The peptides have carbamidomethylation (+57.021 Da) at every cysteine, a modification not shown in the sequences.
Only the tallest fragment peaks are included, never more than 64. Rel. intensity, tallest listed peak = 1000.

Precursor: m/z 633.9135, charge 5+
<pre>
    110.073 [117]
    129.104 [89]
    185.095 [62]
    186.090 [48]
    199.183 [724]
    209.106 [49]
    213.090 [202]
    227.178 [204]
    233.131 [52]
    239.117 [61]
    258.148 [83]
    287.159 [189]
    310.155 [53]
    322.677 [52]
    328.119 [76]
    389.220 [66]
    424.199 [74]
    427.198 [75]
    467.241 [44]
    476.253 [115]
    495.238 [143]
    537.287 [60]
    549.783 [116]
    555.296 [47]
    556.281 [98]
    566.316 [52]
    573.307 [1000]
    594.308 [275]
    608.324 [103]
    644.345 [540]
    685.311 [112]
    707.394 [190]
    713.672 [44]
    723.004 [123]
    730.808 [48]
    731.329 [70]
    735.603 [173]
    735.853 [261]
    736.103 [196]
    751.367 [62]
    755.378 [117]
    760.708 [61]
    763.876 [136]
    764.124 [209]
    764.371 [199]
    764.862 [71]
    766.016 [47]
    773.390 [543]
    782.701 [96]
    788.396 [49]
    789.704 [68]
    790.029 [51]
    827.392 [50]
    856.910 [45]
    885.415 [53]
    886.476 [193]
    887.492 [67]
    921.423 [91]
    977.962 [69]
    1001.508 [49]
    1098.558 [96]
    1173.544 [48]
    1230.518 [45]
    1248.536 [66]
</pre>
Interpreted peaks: 389.220 -> y3, 476.253 -> y4, 573.307 -> y5, 287.159 -> y5^2+, 644.345 -> y6, 322.677 -> y6^2+, 773.390 -> y7, 886.476 -> y8, 1001.508 -> y9, 1098.558 -> y10, 549.783 -> y10^2+, 788.396 -> y14^2+, 1173.544 -> y20^2+, 782.701 -> y20^3+, 227.178 -> b2, 760.708 -> b20^3+, 129.104 -> y1-18, 258.148 -> y2-17, 555.296 -> y5-18, 556.281 -> y5-17, 755.378 -> y7-18, 199.183 -> a2, 185.095 -> internal-PS, 186.090 -> internal-GQ, 209.106 -> internal-HA, 213.090 -> internal-DP, 239.117 -> internal-TH, 310.155 -> internal-THA, 328.119 -> internal-DPD, 424.199 -> internal-GQTH, 427.198 -> internal-PSNQ, 110.073 -> imm. H
Suggested sequence: ILGQTHAVPYEEDHYAKDPDIEAPSNQK
P(correct): 90%
Formula: C139H209N37O48; Calculated monoisotopic mass: 3164.5051 Da; Matched intensity: 62%; Measured neutral mass: 3164.531 Da

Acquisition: The sample originates from Homo sapiens. Digestion was done with trypsin. The data were collected using HCD fragmentation.